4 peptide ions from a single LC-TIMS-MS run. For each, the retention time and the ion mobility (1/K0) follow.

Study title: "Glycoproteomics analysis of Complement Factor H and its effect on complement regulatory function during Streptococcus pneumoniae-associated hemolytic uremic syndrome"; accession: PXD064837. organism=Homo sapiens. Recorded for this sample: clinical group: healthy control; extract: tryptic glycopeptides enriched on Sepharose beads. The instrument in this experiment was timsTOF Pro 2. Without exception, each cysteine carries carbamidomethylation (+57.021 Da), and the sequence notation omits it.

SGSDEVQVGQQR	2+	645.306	5.2	0.907
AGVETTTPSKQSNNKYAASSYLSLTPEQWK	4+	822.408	14.4	1.026
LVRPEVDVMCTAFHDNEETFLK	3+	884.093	16.3	1.043
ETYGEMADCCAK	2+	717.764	7.8	0.974